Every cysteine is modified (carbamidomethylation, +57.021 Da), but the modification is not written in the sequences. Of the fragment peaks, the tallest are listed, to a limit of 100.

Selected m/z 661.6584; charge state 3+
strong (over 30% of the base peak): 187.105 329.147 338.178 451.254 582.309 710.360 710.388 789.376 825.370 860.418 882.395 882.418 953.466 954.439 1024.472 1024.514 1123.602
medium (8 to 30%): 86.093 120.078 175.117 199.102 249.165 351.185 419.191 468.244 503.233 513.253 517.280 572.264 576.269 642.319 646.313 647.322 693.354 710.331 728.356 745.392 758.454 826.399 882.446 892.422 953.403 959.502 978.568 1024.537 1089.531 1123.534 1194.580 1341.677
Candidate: DVNLAEFAVAAGDQMLYR
ID confidence: 0.99
Close rivals: none
PTMs: none | Chemical formula: C87H135N23O28S | Calculated monoisotopic mass: 1981.9568 Da | Backbone bonds with an ion: 11 of 17 | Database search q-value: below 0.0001 | Protein match: Matrix remodeling-associated protein 8 (MXRA8, Q9BRK3) | Residues: 384-401 | Species: Homo sapiens | Order taken from the database: D1-N3, L4-E6, G12-D13, M15-L16
Fragment ions: 175.117: y1, 338.178: y2, 582.309: y4, 710.360: y5, 882.418: y7, 953.466: y8, 1024.472: y9, 1194.580: y11, 1341.677: y12, 329.147: b3, 642.319: b6, 789.376: b7, 860.418: b8, 959.502: b9, 187.105: a2, 419.191: internal AEFA, 120.078: F immonium

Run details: The sample derives from Homo sapiens. The proteins had been digested by trypsin. Instrument = TripleTOF 5600.